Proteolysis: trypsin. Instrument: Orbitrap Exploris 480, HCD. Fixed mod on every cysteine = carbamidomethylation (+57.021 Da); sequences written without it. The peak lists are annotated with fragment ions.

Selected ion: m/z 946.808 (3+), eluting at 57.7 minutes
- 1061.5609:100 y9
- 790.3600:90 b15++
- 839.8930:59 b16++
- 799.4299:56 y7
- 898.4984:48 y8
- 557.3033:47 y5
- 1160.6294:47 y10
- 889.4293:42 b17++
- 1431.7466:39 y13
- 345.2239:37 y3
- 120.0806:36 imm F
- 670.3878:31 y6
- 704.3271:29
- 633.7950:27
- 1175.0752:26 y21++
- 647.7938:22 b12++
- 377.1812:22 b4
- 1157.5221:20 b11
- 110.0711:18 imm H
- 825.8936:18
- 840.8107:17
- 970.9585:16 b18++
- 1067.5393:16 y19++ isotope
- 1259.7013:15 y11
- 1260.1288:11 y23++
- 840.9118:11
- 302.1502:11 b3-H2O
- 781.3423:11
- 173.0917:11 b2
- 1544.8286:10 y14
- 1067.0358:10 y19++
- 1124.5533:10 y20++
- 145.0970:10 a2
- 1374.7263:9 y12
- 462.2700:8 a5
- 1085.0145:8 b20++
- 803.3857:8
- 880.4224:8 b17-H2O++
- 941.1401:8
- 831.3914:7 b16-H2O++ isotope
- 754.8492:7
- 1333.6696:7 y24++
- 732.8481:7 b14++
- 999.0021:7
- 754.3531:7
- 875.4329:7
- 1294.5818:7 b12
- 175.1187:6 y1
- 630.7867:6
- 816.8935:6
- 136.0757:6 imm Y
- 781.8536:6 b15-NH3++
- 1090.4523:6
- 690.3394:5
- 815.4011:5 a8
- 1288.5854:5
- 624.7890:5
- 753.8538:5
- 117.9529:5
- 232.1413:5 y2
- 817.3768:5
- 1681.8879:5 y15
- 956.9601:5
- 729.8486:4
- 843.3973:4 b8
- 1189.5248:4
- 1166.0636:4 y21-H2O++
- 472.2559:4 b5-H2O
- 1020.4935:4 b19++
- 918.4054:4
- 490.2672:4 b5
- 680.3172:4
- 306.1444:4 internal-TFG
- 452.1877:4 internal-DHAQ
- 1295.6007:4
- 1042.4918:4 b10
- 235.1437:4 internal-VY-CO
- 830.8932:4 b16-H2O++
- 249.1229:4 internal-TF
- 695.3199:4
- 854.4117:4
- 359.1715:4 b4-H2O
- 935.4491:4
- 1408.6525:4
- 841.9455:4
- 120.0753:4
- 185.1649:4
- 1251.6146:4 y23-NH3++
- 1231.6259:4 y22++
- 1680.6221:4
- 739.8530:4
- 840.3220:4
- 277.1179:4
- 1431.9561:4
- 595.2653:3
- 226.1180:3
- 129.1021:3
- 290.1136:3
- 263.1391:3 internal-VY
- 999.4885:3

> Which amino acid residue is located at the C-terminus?
Arginine, i.e. R.

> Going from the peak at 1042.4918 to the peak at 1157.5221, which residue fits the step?
The separation is 115.0303, consistent with aspartate (D) at residue mass 115.0269.

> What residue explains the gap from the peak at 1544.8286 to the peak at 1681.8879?
Gap: 137.0593 | Match: histidine (H) | Residue mass: 137.0589

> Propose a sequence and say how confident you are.
ATFGITDHAQDHLGDVVYVELPDLGR
Estimated probability: 99%

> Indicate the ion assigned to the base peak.
At m/z 1061.5609 the ion is y9, which denotes the last 9 residues (YVELPDLGR), charge 1+.

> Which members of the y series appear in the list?
y1, y2, y3, y5, y6, y7, y8, y9, y10, y11, y12, y13, y14, y15, y19, y20, y21, y22, y23 and y24.

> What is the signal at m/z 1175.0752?
At m/z 1175.0752 the ion is y21++, which denotes the last 21 residues (TDHAQDHLGDVVYVELPDLGR), charge 2+.

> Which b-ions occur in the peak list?
b2, b4, b5, b8, b10, b11, b12, b14, b15, b16, b17, b18, b19 and b20.